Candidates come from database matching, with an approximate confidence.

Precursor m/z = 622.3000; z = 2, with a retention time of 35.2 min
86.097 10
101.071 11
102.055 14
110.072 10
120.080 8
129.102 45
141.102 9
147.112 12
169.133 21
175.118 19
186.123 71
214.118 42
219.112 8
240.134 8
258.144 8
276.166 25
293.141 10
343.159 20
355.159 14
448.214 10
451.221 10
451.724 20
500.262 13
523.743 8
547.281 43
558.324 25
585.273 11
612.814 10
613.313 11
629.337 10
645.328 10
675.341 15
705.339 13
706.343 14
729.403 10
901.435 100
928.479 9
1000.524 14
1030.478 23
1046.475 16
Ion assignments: y1 = 175.118, y5 = 547.281, y6 = 675.341, y8 = 901.435, y8++ = 451.221, y9 = 1030.478, b2 = 214.118, b3 = 343.159, a2 = 186.123, internal-PEQ = 355.159, imm. Q = 101.071, imm. E = 102.055
Leading candidate: NVEPEQPSTSR, 0.99
Bond coverage: 5 of 10 | Measured neutral mass: 1242.585 Da

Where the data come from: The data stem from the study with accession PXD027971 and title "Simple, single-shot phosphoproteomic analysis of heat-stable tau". Species listed for the study: Macaca mulatta and Rattus norvegicus. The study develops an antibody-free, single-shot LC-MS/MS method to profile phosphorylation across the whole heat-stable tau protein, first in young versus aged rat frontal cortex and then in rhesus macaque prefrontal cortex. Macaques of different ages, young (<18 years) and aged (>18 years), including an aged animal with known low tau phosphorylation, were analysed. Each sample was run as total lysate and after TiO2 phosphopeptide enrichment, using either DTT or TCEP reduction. Recorded for this sample: material: dorsolateral prefrontal cortex; time: 25.3 years of age; age group: aged; extract: heat-stable fraction, total lysate (unenriched). Peptides were generated by digestion with trypsin. The data come from Q Exactive.